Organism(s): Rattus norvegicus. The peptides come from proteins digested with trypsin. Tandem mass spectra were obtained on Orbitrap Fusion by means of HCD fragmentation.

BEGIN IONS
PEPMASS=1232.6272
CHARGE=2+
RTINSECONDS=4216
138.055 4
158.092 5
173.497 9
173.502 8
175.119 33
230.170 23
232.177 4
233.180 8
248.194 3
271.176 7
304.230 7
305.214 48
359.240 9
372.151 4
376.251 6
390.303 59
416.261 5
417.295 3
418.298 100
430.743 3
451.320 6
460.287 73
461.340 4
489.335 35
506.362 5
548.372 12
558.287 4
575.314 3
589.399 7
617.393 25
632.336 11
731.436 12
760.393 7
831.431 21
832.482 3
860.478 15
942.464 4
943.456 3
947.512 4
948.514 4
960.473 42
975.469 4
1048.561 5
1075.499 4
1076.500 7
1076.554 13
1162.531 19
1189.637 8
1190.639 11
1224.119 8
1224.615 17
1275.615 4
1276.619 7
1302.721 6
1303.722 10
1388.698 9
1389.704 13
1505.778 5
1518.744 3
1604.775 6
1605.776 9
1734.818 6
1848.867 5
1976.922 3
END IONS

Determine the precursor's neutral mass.
2463.240 Da; that is (m/z − 1.00728) times 2.

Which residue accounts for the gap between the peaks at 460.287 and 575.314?
A gap of 115.027 fits aspartate (D), residue mass 115.027.

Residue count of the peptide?
Residues: 20.

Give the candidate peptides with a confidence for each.
[TMTpro]-IAQNESELISDEAQGDTALR
Match probability: 99%

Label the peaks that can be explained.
{"y1-NH3": 158.092, "y1": 175.119, "y2-NH3": 271.176, "whole tag": 305.214, "y3": 359.240, "internal QNE": 372.151, "a1": 390.303, "b1": 418.298, "y4": 460.287, "a2": 461.340, "b2": 489.335, "y5-NH3": 558.287, "y5": 575.314, "a3": 589.399, "b3": 617.393, "y6": 632.336, "b4": 731.436, "y7": 760.393, "y8": 831.431, "a5": 832.482, "b5": 860.478, "y9-H2O": 942.464, "y9-NH3": 943.456, "b6": 947.512, "b6 M+1": 948.514, "y9": 960.473, "a7": 1048.561, "y10": 1075.499, "b7": 1076.554, "y11": 1162.531, "b8": 1189.637, "b8 M+1": 1190.639, "prec-NH3^2+": 1224.119, "prec-NH3^2+ M+1": 1224.615, "y12": 1275.615, "y12 M+1": 1276.619, "b9": 1302.721, "b9 M+1": 1303.722, "y13": 1388.698, "y13 M+1": 1389.704, "y15": 1604.775, "y15 M+1": 1605.776}

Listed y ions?
y1, y3, y4, y5, y6, y7, y8, y9, y10, y11, y12, y13 and y15.

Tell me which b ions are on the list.
b1, b2, b3, b4, b5, b6, b7, b8 and b9.

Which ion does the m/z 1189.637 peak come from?
The peak at m/z 1189.637 is assigned to b8, which represents the first 8 residues (IAQNESEL), charge 1+.

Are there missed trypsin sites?
Missed sites: 0.